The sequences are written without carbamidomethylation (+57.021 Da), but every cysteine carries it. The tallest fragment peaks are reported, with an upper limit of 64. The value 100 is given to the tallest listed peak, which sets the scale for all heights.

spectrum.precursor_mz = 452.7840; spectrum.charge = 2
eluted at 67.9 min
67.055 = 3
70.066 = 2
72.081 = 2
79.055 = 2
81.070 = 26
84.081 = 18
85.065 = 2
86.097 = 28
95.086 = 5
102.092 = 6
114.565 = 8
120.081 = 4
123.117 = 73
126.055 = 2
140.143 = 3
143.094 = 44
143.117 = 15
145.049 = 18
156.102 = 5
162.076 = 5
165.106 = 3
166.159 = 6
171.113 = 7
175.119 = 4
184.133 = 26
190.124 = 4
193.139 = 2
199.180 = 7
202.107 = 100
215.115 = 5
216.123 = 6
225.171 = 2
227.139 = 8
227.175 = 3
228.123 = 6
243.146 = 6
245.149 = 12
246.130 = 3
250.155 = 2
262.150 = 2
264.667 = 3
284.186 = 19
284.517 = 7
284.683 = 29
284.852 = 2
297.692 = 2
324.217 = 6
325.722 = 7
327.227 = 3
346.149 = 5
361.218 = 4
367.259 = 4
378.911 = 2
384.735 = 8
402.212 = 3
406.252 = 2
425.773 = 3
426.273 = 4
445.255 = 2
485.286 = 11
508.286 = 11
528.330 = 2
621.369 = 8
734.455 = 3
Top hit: GIILFVSR (good)
Modifications: none | Formula: C43H73N11O10 | Monoisotopic mass: 903.5542 Da | Cleavages seen: 6 of 7 | Measured neutral mass: 903.553 Da | Order taken from the database: G1-I2
Interpreted peaks:
72.081 → immonium V
86.097 → immonium L/I
120.081 → immonium F
143.117 → a2
171.113 → b2
175.119 → y1
262.150 → y2
361.218 → y3
508.286 → y4
621.369 → y5
734.455 → y6

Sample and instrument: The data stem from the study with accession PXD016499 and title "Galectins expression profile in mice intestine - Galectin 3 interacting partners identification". The biological material was derived from Mus musculus. Experimental condition: strain: C57BL/6; material: jejunum enterocytes. The protease here was trypsin. Fragmentation = HCD.